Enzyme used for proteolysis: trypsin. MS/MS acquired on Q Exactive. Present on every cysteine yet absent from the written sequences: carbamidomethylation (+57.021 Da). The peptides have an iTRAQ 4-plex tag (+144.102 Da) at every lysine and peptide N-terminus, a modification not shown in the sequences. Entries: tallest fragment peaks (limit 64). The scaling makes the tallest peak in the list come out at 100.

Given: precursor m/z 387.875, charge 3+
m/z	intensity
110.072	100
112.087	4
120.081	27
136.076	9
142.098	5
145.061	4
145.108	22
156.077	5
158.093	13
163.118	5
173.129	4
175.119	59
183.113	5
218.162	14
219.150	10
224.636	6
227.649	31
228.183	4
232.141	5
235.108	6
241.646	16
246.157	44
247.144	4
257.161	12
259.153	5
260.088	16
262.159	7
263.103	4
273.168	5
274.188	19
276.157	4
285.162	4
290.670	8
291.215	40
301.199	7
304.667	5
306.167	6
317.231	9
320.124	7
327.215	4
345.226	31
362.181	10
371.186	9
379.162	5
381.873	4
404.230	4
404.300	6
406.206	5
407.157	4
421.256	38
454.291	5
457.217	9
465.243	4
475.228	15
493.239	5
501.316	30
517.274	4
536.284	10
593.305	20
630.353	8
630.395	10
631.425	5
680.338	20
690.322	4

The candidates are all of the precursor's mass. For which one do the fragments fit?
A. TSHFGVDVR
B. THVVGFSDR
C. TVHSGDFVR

Answer C: TVHSGDFVR. Matched ions (b and y): 3 for A, 4 for B and 11 for C.

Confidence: very strong
What each peak is: 175.119 [y1], 274.188 [y2], 421.256 [y3], 536.284 [y4], 593.305 [y5], 680.338 [y6], 246.157 [b1], 345.226 [b2], 241.646 [b3++], 285.162 [b4++], 371.186 [b6++], 158.093 [y1-NH3], 257.161 [y2-NH3], 404.230 [y3-NH3], 327.215 [b2-H2O], 276.157 [b4-H2O++], 304.667 [b5-H2O++], 362.181 [b6-H2O++], 218.162 [a1], 317.231 [a2], 454.291 [a3], 381.873 [prec-H2O+++], 145.061 [SG internal], 219.150 [FV-CO internal], 235.108 [DF-CO internal], 247.144 [FV internal], 260.088 [SGD internal], 263.103 [DF internal], 320.124 [GDF internal], 407.157 [SGDF internal], 110.072 [immonium H], 112.087 [immonium R-NH3], 120.081 [immonium F], 145.108 [whole tag]